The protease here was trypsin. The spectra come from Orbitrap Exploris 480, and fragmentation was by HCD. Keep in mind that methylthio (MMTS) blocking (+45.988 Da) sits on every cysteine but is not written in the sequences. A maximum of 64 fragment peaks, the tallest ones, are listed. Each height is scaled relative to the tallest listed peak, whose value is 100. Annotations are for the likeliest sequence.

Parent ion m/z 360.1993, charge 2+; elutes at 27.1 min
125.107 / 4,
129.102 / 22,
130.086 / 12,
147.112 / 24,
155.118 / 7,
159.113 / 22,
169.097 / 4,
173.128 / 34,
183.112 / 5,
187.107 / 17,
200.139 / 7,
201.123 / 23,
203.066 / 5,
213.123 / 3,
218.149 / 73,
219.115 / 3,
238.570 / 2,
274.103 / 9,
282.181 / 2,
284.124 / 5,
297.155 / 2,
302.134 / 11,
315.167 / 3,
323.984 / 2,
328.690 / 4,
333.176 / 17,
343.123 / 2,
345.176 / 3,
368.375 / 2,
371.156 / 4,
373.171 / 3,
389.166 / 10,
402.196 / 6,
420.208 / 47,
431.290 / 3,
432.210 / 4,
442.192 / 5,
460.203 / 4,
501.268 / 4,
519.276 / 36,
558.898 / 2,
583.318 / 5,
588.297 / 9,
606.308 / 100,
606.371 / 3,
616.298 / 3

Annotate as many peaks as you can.
129.102 -> y1-H2O; 130.086 -> y1-NH3; 147.112 -> y1; 159.113 -> int SV-CO; 169.097 -> int SV-H2O; 173.128 -> a2; 183.112 -> b2-H2O; 187.107 -> int SV; 200.139 -> y2-H2O; 201.123 -> b2; 203.066 -> int SD; 218.149 -> y2; 274.103 -> int SDA; 282.181 -> b3-H2O; 284.124 -> int VSD-H2O; 302.134 -> int VSD; 315.167 -> y3-H2O; 333.176 -> y3; 373.171 -> int VSDA; 389.166 -> int SVSD; 402.196 -> y4-H2O; 420.208 -> y4; 501.268 -> y5-H2O; 519.276 -> y5; 588.297 -> y6-H2O; 606.308 -> y6

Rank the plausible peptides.
LSVSDAK - secure, 99%

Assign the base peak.
m/z 606.308, ion y6, the last 6 residues (SVSDAK), charge 1+.